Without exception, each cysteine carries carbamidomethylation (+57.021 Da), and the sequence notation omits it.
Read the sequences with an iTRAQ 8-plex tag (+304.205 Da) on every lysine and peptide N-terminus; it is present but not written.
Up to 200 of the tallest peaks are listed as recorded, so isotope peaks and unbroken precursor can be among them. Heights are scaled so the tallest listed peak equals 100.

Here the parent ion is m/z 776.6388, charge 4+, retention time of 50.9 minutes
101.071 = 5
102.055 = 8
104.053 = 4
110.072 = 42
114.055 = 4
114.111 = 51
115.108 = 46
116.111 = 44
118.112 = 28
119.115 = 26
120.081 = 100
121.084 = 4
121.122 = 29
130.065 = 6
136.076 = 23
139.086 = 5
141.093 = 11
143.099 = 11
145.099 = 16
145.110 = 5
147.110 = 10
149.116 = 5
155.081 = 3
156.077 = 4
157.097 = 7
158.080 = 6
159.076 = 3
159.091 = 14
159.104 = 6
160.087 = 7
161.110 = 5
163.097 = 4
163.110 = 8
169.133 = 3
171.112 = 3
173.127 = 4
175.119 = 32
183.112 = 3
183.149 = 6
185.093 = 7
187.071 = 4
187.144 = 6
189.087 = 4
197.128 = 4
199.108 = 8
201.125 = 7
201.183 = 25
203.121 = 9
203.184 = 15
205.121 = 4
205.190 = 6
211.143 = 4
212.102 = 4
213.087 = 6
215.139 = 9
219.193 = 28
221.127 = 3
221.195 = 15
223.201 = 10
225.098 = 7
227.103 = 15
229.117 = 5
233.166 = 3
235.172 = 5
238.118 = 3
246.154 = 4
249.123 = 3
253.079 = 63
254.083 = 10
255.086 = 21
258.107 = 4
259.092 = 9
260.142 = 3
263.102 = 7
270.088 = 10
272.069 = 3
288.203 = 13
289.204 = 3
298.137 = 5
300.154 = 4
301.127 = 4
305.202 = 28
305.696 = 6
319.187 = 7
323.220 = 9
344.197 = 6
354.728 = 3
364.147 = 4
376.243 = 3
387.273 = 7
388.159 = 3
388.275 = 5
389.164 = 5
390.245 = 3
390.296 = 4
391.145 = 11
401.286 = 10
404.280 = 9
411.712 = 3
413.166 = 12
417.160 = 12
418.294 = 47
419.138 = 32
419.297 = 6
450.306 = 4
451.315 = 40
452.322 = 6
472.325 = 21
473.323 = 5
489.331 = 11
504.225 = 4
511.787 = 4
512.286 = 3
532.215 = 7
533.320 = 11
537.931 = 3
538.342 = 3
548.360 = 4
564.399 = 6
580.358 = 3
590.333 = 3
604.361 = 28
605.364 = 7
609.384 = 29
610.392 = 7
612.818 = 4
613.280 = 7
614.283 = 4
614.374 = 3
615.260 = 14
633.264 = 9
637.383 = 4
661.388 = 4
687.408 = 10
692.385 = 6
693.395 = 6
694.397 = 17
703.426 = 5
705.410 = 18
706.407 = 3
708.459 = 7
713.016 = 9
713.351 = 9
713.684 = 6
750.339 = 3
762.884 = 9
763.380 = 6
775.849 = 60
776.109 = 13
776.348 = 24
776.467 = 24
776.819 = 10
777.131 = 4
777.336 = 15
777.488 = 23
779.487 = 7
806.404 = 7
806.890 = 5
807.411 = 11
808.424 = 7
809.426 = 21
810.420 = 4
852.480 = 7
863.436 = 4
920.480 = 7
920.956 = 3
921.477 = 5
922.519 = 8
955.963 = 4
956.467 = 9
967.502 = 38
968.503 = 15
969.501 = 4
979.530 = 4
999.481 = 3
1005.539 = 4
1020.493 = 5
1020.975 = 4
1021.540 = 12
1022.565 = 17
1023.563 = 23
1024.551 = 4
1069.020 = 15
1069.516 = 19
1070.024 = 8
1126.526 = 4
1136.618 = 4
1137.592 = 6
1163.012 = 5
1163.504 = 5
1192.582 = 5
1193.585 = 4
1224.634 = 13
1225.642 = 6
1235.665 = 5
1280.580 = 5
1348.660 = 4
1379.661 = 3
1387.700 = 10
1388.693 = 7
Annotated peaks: 175.119 y1 +R; 288.203 y2 +I; 401.286 y3 +L; 472.325 y4 +A; 609.384 y5 +H; 708.459 y6 +V; 354.728 y6(2+); 779.487 y7 +A; 390.245 y7(2+); 1022.565 y10 +GGE; 511.787 y10(2+); 1137.592 y11 +D; 1224.634 y12 +S; 612.818 y12(2+); 1387.700 y13 +Y; 762.884 y14(2+) +H; 806.404 y15(2+) +S; 537.931 y15(3+); 955.963 y18(2+) +ADL; 1020.493 y19(2+) +E; 1069.020 y20(2+) +P; 713.016 y20(3+); 1126.526 y21(2+) +D; 418.294 b1 +I; 489.331 b2 +A; 604.361 b3 +D; 705.410 b4 +T; 852.480 b5 +F; 967.502 b6 +D; 1379.661 b10; 1163.012 b19(2+); 1005.539 y10-17; 687.408 b4-18; 390.296 a1; 258.107 int GEA; 298.137 int PEA; 300.154 int ADL; 364.147 int DTF; 388.159 int SHY; 413.166 int DPEA; 613.280 int PEADLS; 102.055 Imm-E; 110.072 Imm-H; 136.076 Imm-Y; 114.111 reporter ion; 115.108 reporter ion; 116.111 reporter ion; 118.112 reporter ion; 119.115 reporter ion; 121.122 reporter ion; 289.204 y2+i; 419.297 b1+i; 512.286 y10(2+)+i; 605.364 b3+i; 610.392 y5+i; 614.283 int PEADLS+i; 713.351 y20(3+)+i; 713.684 y20(3+)+2i; 763.380 y14(2+)+i; 968.503 b6+i; 969.501 b6+2i; 1069.516 y20(2+)+i; 1070.024 y20(2+)+2i; 1163.504 b19(2+)+i; 1225.642 y12+i; 1388.693 y13+i
Peptide matches:
1) IADTFDPEADLSHYSDGGEAVHALIR (very strong)
Precursor error: +1.9 ppm
Bond coverage: 22 of 25
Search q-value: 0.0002
Protein: Hemocyanin (C7M84_018725, A0A3R7P7W3)
Organism: Penaeus vannamei
Measured neutral mass: 3102.526 Da
Order not shown by the fragments: A9-D10, G17-E19

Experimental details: Sample source (organism): Penaeus vannamei. Conditions of this sample: material: hepatopancreas; treatment: white spot syndrome virus infection; time: 12 h post infection. Digestion: trypsin. Spectrometer: Q Exactive HF.